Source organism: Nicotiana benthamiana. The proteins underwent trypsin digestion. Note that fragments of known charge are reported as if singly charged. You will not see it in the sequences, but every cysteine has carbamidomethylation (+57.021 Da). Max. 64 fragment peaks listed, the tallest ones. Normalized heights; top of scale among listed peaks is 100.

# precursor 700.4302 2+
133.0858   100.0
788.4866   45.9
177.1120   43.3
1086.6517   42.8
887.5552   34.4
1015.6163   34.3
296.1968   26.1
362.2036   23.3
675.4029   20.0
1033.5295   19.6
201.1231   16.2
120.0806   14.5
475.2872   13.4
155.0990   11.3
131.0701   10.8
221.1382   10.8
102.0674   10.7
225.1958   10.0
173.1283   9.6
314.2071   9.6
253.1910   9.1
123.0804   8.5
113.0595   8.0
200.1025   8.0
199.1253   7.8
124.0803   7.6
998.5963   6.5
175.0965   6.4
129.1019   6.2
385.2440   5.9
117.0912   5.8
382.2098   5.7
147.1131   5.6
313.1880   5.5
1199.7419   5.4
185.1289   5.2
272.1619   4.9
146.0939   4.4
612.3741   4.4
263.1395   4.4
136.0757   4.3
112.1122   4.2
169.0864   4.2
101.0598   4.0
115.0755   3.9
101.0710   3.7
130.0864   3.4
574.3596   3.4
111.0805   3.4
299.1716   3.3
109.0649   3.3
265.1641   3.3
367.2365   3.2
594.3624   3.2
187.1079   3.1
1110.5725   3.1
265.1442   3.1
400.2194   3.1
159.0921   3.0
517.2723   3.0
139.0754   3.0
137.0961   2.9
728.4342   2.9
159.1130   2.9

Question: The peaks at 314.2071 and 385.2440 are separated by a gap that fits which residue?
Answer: The spacing of 71.0369 matches alanine (A), whose residue mass is 71.0371.

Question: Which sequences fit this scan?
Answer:
1) LSIAQVLTVISQK	0.99

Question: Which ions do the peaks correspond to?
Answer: {"imm. Q": 101.0710, "y_1-H2O": 129.1019, "y_1-NH3": 130.0864, "y_1": 147.1131, "a_2": 173.1283, "IA internal": 185.1289, "AQ internal": 200.1025, "b_2": 201.1231, "SIA internal": 272.1619, "b_3-H2O": 296.1968, "AQV internal": 299.1716, "IAQ internal": 313.1880, "b_3": 314.2071, "y_3": 362.2036, "b_4-H2O": 367.2365, "b_4": 385.2440, "SIAQ internal": 400.2194, "y_4": 475.2872, "y_5": 574.3596, "b_6-H2O": 594.3624, "b_6": 612.3741, "y_6": 675.4029, "y_7": 788.4866, "y_8": 887.5552, "y_9-NH3": 998.5963, "y_9": 1015.6163, "y_10": 1086.6517, "y_11": 1199.7419}

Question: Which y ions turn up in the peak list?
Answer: y1, y3, y4, y5, y6, y7, y8, y9, y10 and y11.

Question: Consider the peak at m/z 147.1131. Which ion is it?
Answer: The peak at m/z 147.1131 belongs to y_1, i.e. the last residue (K), charge 1+.

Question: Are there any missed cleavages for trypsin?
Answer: No.

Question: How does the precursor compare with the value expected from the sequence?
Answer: The deviation from the calculated m/z of 700.4296 is +0.9 ppm.